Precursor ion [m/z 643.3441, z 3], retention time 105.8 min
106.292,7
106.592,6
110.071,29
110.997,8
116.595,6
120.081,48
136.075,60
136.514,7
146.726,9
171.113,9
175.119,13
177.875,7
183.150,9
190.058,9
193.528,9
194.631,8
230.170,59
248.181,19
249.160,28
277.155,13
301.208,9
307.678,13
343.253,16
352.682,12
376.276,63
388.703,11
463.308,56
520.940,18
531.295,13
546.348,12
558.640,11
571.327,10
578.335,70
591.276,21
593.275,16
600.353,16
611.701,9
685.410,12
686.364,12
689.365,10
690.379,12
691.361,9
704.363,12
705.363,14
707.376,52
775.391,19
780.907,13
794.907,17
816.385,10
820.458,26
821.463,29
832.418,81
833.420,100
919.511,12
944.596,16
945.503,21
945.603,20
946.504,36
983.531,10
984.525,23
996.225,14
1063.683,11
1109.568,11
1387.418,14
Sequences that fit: {"[TMT6plex]-GSGC[Carbamidomethyl]LAGIYLEDSK[TMT6plex]": "99%"}
Mods: a TMT 6/10/11-plex tag on the N-terminus, carbamidomethylation on C4 and a TMT 6/10/11-plex tag on K14
Explained intensity: 41%
Bond coverage: 10 of 13
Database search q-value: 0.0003
Protein's organism: Felis catus
Order not fixed by the main ion series: G1-C4
Labelled peaks: y1 = 376.276 | y2 = 463.308 | y3 = 578.335 | y4 = 707.376 | y5 = 820.458 | y6 = 983.531 | b4 = 591.276 | b5 = 704.363 | b6 = 775.391 | b7 = 832.418 | b8 = 945.503 | y4-H2O = 689.365 | imm Y = 136.075 | tag ion = 230.170

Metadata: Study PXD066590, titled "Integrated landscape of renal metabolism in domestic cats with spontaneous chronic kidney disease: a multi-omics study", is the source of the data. The sample originates from Felis catus. Proteins were subjected to digestion with trypsin. Spectrometer: Orbitrap Fusion Lumos.